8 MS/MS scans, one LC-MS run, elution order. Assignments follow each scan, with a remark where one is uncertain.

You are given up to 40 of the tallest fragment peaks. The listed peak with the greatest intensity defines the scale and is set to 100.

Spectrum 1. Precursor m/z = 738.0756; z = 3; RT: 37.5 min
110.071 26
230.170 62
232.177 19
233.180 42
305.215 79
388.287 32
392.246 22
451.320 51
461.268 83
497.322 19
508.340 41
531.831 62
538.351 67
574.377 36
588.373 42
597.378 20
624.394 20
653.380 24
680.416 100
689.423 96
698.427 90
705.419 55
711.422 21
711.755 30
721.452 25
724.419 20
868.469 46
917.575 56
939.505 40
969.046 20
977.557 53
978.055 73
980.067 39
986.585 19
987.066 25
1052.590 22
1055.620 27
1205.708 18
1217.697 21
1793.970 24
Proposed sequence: (tmtpro)-K(tmtpro)QQS(ph)IAGSADSK(tmtpro)
Chance of being right: 99%
Annotated peaks:
305.215 → cleaved tag
451.320 → y1
497.322 → b3²⁺
531.831 → b4-H3PO4²⁺
538.351 → y2
588.373 → b5-H3PO4²⁺
653.380 → y3
705.419 → prec-H3PO4³⁺
724.419 → y4
868.469 → y6
939.505 → y7
1052.590 → y8

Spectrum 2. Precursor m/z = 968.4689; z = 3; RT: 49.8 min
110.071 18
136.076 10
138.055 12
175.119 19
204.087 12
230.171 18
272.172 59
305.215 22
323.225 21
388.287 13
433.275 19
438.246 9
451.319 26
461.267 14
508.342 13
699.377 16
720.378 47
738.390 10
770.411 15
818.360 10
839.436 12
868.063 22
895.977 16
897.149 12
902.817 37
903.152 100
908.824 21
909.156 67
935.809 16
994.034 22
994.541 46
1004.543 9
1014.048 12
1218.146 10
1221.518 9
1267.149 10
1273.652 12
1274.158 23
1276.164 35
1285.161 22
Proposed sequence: (tmtpro)-QHEAPSNRPLNELLT(ph)PQGPS(ph)PR with an M+1 precursor
Chance of being right: 90%
Annotated peaks:
110.071 → imm H
175.119 → y1
272.172 → y2
305.215 → cleaved tag
433.275 → b1
438.246 → y4-H3PO4
699.377 → b3
720.378 → y7-H3PO4
770.411 → b4
818.360 → y7
839.436 → b12²⁺
895.977 → b13²⁺
994.034 → b15-H3PO4²⁺
994.541 → b15-H3PO4²⁺+i

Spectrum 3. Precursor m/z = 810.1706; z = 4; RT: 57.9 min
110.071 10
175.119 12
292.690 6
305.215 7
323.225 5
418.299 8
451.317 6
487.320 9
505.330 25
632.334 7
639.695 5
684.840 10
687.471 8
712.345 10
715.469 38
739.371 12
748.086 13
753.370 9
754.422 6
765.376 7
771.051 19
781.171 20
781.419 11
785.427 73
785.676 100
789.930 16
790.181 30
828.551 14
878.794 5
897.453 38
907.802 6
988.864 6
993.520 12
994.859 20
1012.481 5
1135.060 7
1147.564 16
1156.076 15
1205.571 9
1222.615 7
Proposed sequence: (tmtpro)-LSPLLPGGGGRGS(ph)RGPGNPLDHQITNER with an M+1 precursor
Chance of being right: 90%
Annotated peaks:
110.071 → imm H
175.119 → y1
305.215 → cleaved tag
418.299 → b1
487.320 → b2-H2O
505.330 → b2
632.334 → y5
687.471 → a4
715.469 → b4
765.376 → y14-H2O²⁺
785.427 → prec-H3PO4⁴⁺
785.676 → prec-H3PO4⁴⁺+i
828.551 → b5
897.453 → y7
1012.481 → y8
1156.076 → y23-H3PO4²⁺
1222.615 → y10

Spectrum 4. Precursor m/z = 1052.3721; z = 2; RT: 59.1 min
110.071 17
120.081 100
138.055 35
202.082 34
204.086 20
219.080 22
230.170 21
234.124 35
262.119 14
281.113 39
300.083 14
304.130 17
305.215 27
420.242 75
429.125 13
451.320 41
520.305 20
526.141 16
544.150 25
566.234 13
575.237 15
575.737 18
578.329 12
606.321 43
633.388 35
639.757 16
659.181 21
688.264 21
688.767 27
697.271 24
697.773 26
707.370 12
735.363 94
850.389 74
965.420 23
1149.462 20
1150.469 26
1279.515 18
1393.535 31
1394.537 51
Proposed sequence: (tmtpro)-DWEDDS(ph)DEDMSNFD
Chance of being right: 99%
Annotated peaks:
120.081 → imm F
202.082 → internal-SN
219.080 → internal-MS
234.124 → internal-NF-CO
262.119 → internal-NF
281.113 → y2
305.215 → cleaved tag
420.242 → b1
578.329 → a2
606.321 → b2
707.370 → a3
735.363 → b3
850.389 → b4
965.420 → b5
1149.462 → b7-H3PO4
1150.469 → b7-H3PO4+i
1393.535 → b9-H3PO4
1394.537 → b9-H3PO4+i

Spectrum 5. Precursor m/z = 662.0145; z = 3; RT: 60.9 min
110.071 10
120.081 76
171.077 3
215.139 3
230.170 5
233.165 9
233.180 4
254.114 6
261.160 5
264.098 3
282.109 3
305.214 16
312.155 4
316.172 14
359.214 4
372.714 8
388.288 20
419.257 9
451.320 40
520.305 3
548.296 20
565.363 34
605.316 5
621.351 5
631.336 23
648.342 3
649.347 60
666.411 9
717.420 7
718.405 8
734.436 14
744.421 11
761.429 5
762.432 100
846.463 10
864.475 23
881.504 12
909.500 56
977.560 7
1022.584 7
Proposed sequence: (tmtpro)-NETLFLES(ph)TNK(tmtpro)
Chance of being right: 98%
Annotated peaks:
120.081 → imm F
215.139 → internal-TL
233.165 → internal-LF-CO
261.160 → internal-LF
305.214 → cleaved tag
419.257 → b1
451.320 → y1
520.305 → a2
548.296 → b2
565.363 → y2
621.351 → a3
631.336 → b3-H2O
649.347 → b3
666.411 → y3
734.436 → a4
744.421 → b4-H2O
762.432 → b4
864.475 → y5-H3PO4
881.504 → a5
909.500 → b5
977.560 → y6-H3PO4
1022.584 → b6

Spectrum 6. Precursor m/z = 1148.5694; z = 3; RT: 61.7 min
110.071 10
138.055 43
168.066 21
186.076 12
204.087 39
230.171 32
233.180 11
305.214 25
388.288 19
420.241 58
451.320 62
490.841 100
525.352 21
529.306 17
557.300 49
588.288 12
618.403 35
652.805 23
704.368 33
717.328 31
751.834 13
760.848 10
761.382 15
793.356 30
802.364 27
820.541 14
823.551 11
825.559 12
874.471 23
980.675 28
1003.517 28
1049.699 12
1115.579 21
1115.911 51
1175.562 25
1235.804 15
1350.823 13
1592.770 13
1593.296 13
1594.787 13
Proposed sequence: (tmtpro)-DHFGLEGDEESTMLEDSVS(ph)PK(tmtpro)K(tmtpro) with an M+1 precursor
Chance of being right: 99%
Annotated peaks:
110.071 → imm H
305.214 → cleaved tag
420.241 → b1
451.320 → y1
490.841 → y3²⁺
525.352 → y4-H3PO4²⁺
529.306 → a2
557.300 → b2
588.288 → b8²⁺
618.403 → y6-H3PO4²⁺
652.805 → b9²⁺
704.368 → b3
717.328 → b10²⁺
751.834 → b11-H2O²⁺
760.848 → b11²⁺
802.364 → b12-H2O²⁺
874.471 → b5
980.675 → y3
1003.517 → b6
1049.699 → y4-H3PO4
1115.579 → prec-H3PO4³⁺
1115.911 → prec-H3PO4³⁺+i
1175.562 → b8
1235.804 → y6-H3PO4
1350.823 → y7-H3PO4

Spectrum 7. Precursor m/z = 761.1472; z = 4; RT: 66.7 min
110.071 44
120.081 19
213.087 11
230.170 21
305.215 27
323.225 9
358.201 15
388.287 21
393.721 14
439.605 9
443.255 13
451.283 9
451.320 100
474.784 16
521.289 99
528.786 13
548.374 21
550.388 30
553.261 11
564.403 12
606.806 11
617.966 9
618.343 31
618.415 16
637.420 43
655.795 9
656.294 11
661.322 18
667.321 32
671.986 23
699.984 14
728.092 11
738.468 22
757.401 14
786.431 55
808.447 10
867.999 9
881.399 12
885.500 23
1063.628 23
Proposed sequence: (tmtpro)-TDPPAVNGASLGPS(ph)ISEPDLTSVK(tmtpro) with an M+1 precursor
Chance of being right: 40%
Runners-up: (tmtpro)-TDPPAVNGASLGPSIS(ph)EPDLTSVK(tmtpro) with an M+1 precursor (35%); (tmtpro)-TDPPAVNGAS(ph)LGPSISEPDLTSVK(tmtpro) with an M+1 precursor (15%); anything else (10%)
Localization is not certain.
Annotated peaks, taking the likeliest candidate:
213.087 → internal-DP
305.215 → cleaved tag
451.320 → y1
474.784 → y6-H2O²⁺
521.289 → b2
550.388 → y2
618.343 → b3
637.420 → y3
738.468 → y4
786.431 → b5
808.447 → y13-H3PO4²⁺
885.500 → b6
1063.628 → y7

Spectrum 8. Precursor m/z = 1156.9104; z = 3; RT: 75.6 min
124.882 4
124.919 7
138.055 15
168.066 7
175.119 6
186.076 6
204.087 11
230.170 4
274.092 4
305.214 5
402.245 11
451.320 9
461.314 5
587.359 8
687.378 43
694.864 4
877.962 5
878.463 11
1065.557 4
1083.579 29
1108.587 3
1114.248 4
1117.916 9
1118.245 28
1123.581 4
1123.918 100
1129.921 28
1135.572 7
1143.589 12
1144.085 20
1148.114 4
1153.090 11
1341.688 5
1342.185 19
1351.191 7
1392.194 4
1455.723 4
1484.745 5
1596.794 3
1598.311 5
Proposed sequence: (tmtpro)-RGSMNNELLS(ph)PEFGPVRDPLADGVEGLGR with an M+2 precursor
Chance of being right: 45%
Runners-up: (tmtpro)-RGS(ph)MNNELLSPEFGPVRDPLADGVEGLGR with an M+2 precursor (40%)
Localization is not certain.
Annotated peaks, taking the likeliest candidate:
175.119 → y1
305.214 → cleaved tag
402.245 → y4
461.314 → b1
587.359 → b3-H2O
687.378 → y7
694.864 → b10-H3PO4²⁺
877.962 → y17²⁺
878.463 → y17²⁺+i
1083.579 → y11
1123.581 → prec-H3PO4³⁺
1123.918 → prec-H3PO4³⁺+i
1143.589 → b18-H3PO4²⁺
1144.085 → b18-H3PO4²⁺+i
1341.688 → b22-H3PO4²⁺
1342.185 → b22-H3PO4²⁺+i

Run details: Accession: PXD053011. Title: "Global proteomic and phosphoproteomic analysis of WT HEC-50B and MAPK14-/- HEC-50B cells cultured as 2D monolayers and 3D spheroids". Origin (species): Homo sapiens. Sample details: strain: HEC-50B; material: cells; time: 12 days culture; extract: phosphopeptides (Fe-NTA enrichment); mixed conditions: wild type and MAPK14 knockout, 2D monolayer and 3D spheroid; fraction: 1. For digestion, trypsin was used. Spectra were recorded on Orbitrap Exploris 480 using HCD fragmentation.